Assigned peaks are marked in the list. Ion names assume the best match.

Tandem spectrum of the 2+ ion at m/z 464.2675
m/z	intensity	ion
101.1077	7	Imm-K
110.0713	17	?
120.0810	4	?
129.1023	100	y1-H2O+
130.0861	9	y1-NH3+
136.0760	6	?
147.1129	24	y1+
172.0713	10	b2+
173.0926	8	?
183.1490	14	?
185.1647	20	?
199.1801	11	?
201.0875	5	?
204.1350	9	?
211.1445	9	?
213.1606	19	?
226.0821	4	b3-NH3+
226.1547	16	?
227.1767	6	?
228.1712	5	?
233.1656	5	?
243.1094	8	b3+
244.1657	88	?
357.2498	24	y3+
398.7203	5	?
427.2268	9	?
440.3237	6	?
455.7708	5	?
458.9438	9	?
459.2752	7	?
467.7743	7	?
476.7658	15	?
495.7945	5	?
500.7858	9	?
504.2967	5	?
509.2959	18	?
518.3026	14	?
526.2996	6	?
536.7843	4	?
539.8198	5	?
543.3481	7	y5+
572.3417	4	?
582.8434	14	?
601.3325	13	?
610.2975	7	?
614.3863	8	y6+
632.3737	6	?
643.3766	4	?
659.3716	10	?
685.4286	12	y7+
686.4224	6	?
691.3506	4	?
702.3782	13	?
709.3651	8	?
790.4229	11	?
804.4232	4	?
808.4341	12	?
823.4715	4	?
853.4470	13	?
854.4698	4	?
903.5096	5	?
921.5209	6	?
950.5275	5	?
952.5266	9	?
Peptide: NGAAASVPLK, fair; else NGAAASVLPK, speculative
These differ by one swap of neighbours.
Neutral mass: 926.520 Da

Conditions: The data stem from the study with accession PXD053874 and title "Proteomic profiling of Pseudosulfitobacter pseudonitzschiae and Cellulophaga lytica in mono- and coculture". Species listed for the study: Cellulophaga lytica and Pseudosulfitobacter pseudonitzschiae. Recorded for this sample: material: cells from agar colonies; medium: RMAR agar (1.2% agar). Protein digestion was performed with trypsin. Recorded with HCD fragmentation (instrument: Orbitrap Exploris 480).